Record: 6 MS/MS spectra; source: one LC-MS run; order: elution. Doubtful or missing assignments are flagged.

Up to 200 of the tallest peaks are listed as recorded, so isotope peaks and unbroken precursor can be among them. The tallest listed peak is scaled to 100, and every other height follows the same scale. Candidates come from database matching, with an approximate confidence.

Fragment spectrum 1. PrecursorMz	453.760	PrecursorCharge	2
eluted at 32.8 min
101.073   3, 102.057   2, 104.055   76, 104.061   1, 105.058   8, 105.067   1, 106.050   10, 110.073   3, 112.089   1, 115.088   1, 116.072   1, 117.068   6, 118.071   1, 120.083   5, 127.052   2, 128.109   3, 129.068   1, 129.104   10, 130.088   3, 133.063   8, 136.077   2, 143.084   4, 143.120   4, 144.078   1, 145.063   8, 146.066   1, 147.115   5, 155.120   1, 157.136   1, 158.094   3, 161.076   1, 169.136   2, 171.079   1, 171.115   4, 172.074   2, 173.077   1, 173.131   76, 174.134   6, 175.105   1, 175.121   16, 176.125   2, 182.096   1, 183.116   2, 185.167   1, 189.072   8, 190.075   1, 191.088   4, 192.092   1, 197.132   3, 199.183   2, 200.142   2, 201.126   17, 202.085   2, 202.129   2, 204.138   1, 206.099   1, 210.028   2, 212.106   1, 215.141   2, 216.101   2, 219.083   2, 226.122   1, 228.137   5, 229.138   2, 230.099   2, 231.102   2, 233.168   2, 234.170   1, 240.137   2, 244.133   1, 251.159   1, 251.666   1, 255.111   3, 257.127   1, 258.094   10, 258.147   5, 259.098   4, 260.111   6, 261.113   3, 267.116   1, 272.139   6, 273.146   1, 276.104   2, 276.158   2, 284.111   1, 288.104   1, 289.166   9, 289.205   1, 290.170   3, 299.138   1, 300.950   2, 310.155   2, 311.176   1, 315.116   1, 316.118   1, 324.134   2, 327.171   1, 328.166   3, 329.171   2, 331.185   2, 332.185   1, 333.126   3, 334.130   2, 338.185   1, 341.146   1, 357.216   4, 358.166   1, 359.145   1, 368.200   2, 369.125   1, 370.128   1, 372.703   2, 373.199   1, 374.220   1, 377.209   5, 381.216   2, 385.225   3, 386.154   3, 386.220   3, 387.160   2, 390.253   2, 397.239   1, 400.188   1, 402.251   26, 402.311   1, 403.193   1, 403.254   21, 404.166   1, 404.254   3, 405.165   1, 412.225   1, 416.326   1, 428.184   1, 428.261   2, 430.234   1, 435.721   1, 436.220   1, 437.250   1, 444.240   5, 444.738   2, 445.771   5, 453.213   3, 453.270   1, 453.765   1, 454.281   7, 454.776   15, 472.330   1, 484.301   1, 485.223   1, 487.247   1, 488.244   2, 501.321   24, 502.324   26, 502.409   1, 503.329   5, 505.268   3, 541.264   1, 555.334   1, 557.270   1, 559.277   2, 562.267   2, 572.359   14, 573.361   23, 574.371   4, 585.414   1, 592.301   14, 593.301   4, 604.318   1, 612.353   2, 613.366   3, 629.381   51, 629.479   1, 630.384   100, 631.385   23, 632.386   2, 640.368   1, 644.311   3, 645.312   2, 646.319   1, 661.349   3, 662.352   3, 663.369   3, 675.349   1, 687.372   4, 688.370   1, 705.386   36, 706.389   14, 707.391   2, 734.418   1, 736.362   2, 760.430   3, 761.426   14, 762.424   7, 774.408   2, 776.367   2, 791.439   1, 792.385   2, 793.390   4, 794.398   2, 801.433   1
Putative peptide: SILSQTEK with an M+1 precursor (99%)
Monoisotopic mass: 904.4866 Da
Peak assignments: 147.12 is y1, 276.16 is y2, 377.21 is y3, 505.27 is y4, 592.30 is y5, 705.39 is y6, 201.13 is b2, 129.10 is y1-H2O, 130.09 is y1-NH3, 258.15 is y2-H2O, 488.24 is y4-NH3, 244.13 is y4-H2O^2, 687.37 is y6-H2O, 183.12 is b2-H2O, 173.13 is a2, 430.23 is int. LSQT, 101.07 is imm(Q), 102.06 is imm(E), 174.13 is a2 iso1, 202.13 is b2 iso1, 593.30 is y5 iso1, 688.37 is y6-H2O iso1, 706.39 is y6 iso1, 707.39 is y6 iso2

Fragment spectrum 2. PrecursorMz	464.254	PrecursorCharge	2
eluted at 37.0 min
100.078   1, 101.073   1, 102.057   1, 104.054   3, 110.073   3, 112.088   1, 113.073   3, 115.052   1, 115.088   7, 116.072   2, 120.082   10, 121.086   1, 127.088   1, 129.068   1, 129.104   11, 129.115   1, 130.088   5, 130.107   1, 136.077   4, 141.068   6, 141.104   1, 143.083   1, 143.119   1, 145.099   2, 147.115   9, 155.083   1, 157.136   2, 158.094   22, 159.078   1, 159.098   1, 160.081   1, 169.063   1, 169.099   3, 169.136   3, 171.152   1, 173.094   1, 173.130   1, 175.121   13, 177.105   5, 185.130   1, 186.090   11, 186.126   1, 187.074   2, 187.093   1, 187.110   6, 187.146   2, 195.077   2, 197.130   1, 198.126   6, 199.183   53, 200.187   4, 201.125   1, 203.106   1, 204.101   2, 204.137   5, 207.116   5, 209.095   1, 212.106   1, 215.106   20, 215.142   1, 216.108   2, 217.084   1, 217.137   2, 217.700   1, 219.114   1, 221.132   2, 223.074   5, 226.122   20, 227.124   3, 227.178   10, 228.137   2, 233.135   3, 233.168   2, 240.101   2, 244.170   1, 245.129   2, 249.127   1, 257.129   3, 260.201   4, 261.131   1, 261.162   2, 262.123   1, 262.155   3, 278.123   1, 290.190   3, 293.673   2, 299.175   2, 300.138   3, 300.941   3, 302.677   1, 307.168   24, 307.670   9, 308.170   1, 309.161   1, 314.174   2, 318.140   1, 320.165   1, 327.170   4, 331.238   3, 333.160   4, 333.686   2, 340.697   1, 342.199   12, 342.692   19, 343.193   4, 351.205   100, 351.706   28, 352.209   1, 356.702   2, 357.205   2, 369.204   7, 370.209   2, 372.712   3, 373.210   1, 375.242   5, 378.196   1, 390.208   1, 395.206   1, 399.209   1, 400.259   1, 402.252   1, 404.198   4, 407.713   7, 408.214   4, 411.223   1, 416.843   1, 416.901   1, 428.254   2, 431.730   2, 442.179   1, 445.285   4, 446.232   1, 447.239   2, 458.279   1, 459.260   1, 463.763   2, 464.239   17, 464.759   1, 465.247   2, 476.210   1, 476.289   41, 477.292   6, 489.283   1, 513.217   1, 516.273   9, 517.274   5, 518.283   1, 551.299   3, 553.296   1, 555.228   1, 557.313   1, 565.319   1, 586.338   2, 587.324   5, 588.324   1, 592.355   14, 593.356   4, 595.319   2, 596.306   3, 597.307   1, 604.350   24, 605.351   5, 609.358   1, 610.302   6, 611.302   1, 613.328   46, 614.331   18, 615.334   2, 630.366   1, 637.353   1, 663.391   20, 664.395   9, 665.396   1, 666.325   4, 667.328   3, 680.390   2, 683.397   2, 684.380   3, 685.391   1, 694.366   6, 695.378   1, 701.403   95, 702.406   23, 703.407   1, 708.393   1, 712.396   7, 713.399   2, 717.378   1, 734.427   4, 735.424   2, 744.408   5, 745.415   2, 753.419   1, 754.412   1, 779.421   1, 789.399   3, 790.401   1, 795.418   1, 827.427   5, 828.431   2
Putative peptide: VDVPFGHR with an M+1 precursor (99%)
Monoisotopic mass: 925.4770 Da
Peak assignments: 175.12 is y1, 369.20 is y3, 516.27 is y4, 613.33 is y5, 307.17 is y5^2, 712.40 is y6, 356.70 is y6^2, 827.43 is y7, 215.11 is b2, 314.17 is b3, 158.09 is y1-NH3, 596.31 is y5-NH3, 695.38 is y6-NH3, 187.11 is a2, 110.07 is imm(H), 112.09 is imm(R-NH3), 120.08 is imm(F), 129.12 is imm(R), 121.09 is imm(F) iso1, 159.10 is y1-NH3 iso1, 216.11 is b2 iso1, 307.67 is y5^2 iso1, 308.17 is y5^2 iso2, 357.21 is y6^2 iso1, 370.21 is y3 iso1, 517.27 is y4 iso1, 597.31 is y5-NH3 iso1, 614.33 is y5 iso1, 615.33 is y5 iso2, 713.40 is y6 iso1, 828.43 is y7 iso1

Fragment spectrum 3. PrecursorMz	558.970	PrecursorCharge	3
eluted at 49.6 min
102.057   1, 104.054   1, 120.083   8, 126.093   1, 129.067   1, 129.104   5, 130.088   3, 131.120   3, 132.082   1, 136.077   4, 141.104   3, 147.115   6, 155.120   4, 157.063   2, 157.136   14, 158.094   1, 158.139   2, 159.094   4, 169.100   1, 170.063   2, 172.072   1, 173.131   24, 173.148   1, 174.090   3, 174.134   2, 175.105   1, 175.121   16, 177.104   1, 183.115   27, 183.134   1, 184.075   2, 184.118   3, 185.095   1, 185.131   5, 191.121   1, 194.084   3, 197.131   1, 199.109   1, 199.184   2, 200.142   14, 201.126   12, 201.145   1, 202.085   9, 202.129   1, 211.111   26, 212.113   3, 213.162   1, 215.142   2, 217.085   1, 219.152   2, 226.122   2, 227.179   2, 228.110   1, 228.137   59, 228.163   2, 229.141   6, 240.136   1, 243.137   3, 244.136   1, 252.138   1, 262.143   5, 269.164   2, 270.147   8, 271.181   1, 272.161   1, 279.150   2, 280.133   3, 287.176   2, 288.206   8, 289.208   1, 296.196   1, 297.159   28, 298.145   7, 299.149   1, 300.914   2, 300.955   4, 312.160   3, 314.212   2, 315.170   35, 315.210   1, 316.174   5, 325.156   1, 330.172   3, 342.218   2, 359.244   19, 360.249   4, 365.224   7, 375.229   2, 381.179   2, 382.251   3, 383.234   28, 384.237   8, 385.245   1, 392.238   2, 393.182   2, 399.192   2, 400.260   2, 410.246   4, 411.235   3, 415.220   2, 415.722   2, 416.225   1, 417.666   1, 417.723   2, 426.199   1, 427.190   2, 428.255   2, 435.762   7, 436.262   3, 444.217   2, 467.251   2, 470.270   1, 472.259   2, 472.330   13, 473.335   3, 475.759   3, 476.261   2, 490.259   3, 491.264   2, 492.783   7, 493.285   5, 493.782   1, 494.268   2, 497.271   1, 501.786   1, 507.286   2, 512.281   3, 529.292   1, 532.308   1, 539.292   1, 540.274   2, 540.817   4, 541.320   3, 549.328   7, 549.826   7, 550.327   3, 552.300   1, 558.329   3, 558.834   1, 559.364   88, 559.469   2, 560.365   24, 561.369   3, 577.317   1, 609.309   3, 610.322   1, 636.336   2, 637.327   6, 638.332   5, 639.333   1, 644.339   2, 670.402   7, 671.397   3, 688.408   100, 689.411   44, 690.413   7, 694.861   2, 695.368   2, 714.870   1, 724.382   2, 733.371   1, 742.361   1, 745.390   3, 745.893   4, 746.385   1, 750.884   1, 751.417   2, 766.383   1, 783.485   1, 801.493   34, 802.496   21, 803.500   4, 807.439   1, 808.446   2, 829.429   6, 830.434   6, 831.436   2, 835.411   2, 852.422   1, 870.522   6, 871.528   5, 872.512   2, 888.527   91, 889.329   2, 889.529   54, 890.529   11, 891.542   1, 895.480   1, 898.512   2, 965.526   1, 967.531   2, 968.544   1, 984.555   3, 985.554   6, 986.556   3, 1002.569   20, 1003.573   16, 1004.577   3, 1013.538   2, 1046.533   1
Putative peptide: ALTTANHLQFALMDK with an M+1 precursor (65%)
Peak assignments: 147.12 is y1, 262.14 is y2, 393.18 is y3, 577.32 is y5, 724.38 is y6, 965.53 is y8, 644.34 is y11^2, 694.86 is y12^2, 745.39 is y13^2, 185.13 is b2, 475.76 is b9^2, 129.10 is y1-H2O, 130.09 is y1-NH3, 244.14 is y2-H2O, 835.41 is y7-NH3, 417.72 is y7-H2O^2, 467.25 is b9-NH3^2, 157.14 is a2, 104.05 is imm(M), 120.08 is imm(F), 158.14 is a2 iso1, 476.26 is b9^2 iso1, 695.37 is y12^2 iso1, 745.89 is y13^2 iso1

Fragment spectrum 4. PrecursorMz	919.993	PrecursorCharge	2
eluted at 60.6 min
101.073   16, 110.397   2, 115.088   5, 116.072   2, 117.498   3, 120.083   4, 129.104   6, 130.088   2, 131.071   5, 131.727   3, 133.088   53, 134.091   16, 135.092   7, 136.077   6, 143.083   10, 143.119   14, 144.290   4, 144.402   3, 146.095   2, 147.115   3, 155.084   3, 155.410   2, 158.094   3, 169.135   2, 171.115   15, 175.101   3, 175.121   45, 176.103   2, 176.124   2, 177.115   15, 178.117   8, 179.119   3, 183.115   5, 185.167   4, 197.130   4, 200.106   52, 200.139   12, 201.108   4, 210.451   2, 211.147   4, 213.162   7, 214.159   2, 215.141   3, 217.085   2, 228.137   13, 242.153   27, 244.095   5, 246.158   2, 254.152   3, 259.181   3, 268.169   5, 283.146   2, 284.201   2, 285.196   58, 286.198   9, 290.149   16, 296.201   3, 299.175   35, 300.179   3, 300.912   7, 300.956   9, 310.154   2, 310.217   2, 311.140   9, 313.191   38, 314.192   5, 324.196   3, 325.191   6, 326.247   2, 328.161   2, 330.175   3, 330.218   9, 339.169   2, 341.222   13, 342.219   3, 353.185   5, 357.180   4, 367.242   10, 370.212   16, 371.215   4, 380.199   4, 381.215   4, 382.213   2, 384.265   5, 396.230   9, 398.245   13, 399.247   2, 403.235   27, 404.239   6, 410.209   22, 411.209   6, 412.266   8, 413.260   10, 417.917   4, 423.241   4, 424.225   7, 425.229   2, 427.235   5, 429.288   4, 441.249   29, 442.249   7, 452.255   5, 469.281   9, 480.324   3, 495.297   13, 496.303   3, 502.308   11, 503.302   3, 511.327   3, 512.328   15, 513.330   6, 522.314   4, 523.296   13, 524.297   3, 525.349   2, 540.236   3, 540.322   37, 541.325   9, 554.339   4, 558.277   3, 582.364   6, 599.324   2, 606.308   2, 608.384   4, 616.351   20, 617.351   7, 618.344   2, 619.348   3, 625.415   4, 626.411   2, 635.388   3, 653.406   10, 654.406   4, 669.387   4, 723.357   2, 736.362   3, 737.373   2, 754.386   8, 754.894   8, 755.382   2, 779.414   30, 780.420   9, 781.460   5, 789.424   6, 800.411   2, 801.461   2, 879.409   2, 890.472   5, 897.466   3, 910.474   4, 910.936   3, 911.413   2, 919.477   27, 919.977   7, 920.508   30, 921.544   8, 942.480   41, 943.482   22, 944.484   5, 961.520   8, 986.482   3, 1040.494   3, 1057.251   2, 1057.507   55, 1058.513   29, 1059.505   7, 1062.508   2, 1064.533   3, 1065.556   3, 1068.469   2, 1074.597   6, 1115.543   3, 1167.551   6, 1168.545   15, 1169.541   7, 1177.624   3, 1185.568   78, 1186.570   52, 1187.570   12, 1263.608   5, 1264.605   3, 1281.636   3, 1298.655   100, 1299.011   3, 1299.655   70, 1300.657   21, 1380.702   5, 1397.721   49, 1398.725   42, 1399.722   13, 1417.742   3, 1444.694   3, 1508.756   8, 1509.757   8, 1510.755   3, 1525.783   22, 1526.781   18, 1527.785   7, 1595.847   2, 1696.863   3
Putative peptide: AAGLQVLQDYYNVLDR with an M+1 precursor (99%)
Monoisotopic mass: 1836.9370 Da; Taxon: Leuconostoc gasicomitatum
Peak assignments: 175.12 is y1, 290.15 is y2, 403.24 is y3, 502.31 is y4, 616.35 is y5, 779.41 is y6, 942.48 is y7, 1057.51 is y8, 1185.57 is y9, 1298.66 is y10, 1397.72 is y11, 1525.78 is y12, 143.08 is b2, 200.11 is b3, 313.19 is b4, 441.25 is b5, 540.32 is b6, 653.41 is b7, 781.46 is b8, 158.09 is y1-NH3, 599.32 is y5-NH3, 1167.55 is y9-H2O, 1168.55 is y9-NH3, 1281.64 is y10-NH3, 1380.70 is y11-NH3, 1508.76 is y12-NH3, 754.39 is y12-H2O^2, 423.24 is b5-H2O, 424.23 is b5-NH3, 522.31 is b6-H2O, 523.30 is b6-NH3, 115.09 is a2, 285.20 is a4, 512.33 is a6, 625.42 is a7, 910.47 is precursor-H2O^2, 143.12 is int. GL-CO, 171.12 is int. GL, 185.17 is int. VL-CO, 213.16 is int. VL, 214.16 is int. LQ-CO, 228.14 is int. QV, 242.15 is int. LQ, 244.10 is int. QD, 299.18 is int. GLQ, 341.22 is int. LQV, 357.18 is int. LQD, 370.21 is int. AGLQ, 398.25 is int. GLQV, 469.28 is int. QVLQ, 101.07 is imm(Q), 136.08 is imm(Y), 176.12 is y1 iso1, 201.11 is b3 iso1, 286.20 is a4 iso1, 300.18 is int. GLQ iso1, 314.19 is b4 iso1, 371.22 is int. AGLQ iso1, 399.25 is int. GLQV iso1, 404.24 is y3 iso1, 425.23 is b5-NH3 iso1, 442.25 is b5 iso1, 513.33 is a6 iso1, 524.30 is b6-NH3 iso1, 541.33 is b6 iso1, 617.35 is y5 iso1, 654.41 is b7 iso1, 754.89 is y12-H2O^2 iso1, 780.42 is y6 iso1, 943.48 is y7 iso1, 944.48 is y7 iso2, 1058.51 is y8 iso1, 1169.54 is y9-NH3 iso1, 1186.57 is y9 iso1, 1187.57 is y9 iso2, 1299.66 is y10 iso1, 1300.66 is y10 iso2, 1398.73 is y11 iso1, 1399.72 is y11 iso2, 1509.76 is y12-NH3 iso1, 1510.76 is y12-NH3 iso2, 1526.78 is y12 iso1, 1527.79 is y12 iso2

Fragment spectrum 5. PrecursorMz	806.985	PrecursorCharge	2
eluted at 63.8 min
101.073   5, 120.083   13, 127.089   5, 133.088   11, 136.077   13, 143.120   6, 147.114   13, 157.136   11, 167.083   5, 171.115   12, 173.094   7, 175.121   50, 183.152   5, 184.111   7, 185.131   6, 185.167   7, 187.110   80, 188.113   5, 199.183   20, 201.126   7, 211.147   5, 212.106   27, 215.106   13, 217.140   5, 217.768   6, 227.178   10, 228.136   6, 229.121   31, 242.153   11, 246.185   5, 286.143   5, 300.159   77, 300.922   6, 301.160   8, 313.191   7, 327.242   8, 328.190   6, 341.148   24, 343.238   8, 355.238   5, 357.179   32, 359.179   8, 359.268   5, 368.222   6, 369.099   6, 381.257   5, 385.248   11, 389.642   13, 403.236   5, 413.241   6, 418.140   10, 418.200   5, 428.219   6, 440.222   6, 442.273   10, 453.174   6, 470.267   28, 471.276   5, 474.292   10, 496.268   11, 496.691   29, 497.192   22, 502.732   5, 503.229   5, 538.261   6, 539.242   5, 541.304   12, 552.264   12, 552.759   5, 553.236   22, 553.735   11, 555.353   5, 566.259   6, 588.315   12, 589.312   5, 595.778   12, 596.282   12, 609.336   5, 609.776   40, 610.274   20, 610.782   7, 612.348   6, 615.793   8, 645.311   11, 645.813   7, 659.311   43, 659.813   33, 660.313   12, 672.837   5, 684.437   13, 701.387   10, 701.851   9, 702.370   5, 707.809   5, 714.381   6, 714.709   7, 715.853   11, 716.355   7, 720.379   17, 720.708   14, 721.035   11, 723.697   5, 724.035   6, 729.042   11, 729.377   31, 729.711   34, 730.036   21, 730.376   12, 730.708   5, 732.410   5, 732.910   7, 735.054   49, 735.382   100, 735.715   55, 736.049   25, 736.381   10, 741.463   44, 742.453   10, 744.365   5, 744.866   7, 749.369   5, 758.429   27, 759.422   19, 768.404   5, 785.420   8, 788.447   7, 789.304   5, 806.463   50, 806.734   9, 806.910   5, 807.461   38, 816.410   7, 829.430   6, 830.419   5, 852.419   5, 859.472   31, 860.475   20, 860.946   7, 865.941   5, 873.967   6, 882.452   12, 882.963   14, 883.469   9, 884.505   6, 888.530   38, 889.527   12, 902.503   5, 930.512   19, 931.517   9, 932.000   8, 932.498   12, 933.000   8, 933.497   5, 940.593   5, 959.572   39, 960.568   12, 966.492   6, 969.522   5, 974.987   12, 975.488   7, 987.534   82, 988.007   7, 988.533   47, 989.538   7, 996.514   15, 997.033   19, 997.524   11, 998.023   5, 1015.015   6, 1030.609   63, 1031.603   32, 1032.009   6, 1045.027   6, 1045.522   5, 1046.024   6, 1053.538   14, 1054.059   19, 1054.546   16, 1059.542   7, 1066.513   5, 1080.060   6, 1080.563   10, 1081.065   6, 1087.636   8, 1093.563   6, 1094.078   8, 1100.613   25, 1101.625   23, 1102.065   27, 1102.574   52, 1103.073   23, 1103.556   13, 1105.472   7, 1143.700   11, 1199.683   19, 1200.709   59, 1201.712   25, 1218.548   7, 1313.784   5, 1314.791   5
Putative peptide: IDAIGIAAFGPIDIVK (99%)
Monoisotopic mass: 1611.9236 Da; Peptide ends: one end was not made by the enzyme
Peak assignments: 147.11 is y1, 246.19 is y2, 359.27 is y3, 474.29 is y4, 684.44 is y6, 741.46 is y7, 888.53 is y8, 959.57 is y9, 1030.61 is y10, 1143.70 is y11, 1200.71 is y12, 1313.78 is y13, 229.12 is b2, 300.16 is b3, 413.24 is b4, 470.27 is b5, 471.28 is y9-H2O^2, 201.13 is a2, 385.25 is a4, 442.27 is a5, 242.15 is int. AIG, 313.19 is int. GIAA, 328.19 is int. DIV, 355.24 is int. AIGI, 357.18 is int. DAIG, 403.24 is int. IAAF, 120.08 is imm(F), 301.16 is b3 iso1, 889.53 is y8 iso1, 960.57 is y9 iso1, 1031.60 is y10 iso1, 1201.71 is y12 iso1, 1314.79 is y13 iso1

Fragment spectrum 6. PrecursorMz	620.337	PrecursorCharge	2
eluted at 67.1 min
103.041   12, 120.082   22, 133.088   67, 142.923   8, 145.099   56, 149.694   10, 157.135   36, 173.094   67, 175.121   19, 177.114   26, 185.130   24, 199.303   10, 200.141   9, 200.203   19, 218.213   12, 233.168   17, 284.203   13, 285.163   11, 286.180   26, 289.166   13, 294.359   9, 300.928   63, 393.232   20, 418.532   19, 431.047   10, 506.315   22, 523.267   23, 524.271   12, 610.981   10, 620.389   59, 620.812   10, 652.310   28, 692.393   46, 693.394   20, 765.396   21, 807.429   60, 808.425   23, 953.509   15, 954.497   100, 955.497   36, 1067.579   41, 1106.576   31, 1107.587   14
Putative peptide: TAIFN[Deamidated]WLFAR (99%)
Monoisotopic mass: 1238.6448 Da
Peak assignments: 175.12 is y1, 393.23 is y3, 506.32 is y4, 692.39 is y5, 807.43 is y6, 954.50 is y7, 1067.58 is y8, 173.09 is b2, 286.18 is b3, 145.10 is a2, 157.14 is int. AI-CO, 185.13 is int. AI, 120.08 is imm(F), 693.39 is y5 iso1, 808.43 is y6 iso1, 955.50 is y7 iso1

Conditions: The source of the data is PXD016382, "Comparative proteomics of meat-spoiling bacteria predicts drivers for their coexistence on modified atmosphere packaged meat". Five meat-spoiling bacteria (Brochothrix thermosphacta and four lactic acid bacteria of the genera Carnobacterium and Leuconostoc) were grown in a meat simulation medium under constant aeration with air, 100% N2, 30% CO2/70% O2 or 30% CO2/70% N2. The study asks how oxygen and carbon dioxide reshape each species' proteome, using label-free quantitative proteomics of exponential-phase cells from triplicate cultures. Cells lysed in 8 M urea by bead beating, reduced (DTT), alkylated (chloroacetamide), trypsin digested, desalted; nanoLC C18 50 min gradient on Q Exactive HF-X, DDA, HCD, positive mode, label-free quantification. Conditions of this sample: material: bacterial cells; medium: meat simulation medium; time: exponential growth phase. The peptides come from proteins digested with trypsin. These are HCD spectra acquired on Q Exactive HF-X.